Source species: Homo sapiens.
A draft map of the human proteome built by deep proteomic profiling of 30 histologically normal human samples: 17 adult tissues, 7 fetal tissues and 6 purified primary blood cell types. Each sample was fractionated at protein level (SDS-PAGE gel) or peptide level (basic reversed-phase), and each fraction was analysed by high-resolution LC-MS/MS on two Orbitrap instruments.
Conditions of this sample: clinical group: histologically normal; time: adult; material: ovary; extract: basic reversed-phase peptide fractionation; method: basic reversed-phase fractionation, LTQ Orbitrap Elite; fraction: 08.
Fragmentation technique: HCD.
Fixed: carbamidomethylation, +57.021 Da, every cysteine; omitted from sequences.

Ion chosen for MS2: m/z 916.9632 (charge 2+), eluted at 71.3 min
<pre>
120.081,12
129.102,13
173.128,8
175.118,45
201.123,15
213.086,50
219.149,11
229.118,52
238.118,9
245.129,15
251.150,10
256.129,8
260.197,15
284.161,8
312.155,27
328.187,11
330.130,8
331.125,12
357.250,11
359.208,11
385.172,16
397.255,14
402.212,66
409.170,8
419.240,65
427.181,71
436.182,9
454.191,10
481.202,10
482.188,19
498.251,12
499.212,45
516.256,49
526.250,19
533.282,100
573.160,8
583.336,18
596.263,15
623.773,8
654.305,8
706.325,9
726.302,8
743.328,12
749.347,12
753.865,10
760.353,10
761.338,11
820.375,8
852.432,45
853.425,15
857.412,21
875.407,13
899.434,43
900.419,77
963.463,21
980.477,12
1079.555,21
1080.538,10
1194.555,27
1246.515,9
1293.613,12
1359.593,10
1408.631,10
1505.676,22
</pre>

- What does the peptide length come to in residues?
  A total of 16 residues.

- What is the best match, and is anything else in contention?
  IDVPDVDVQGPDWHLK
Confidence: almost certain
Other candidates: none close

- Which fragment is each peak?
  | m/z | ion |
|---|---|
| 229.118 | b2 |
| 852.432 | y7 |
| 963.463 | b9-H2O |
| 1079.555 | y9 |
| 583.336 | y4 |
| 853.425 | b8 |
| 201.123 | a2 |
| 260.197 | y2 |
| 397.255 | y3 |
| 129.102 | y1-H2O |
| 980.477 | y8 |
| 328.187 | b3 |

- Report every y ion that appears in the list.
  y2, y3, y4, y7, y8 and y9.

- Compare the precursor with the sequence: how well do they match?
  Error +0.8 ppm vs. calculated m/z 916.9625.

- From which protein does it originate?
  Neuroblast differentiation-associated protein AHNAK (AHNAK, Q09666), residues 4172 to 4187.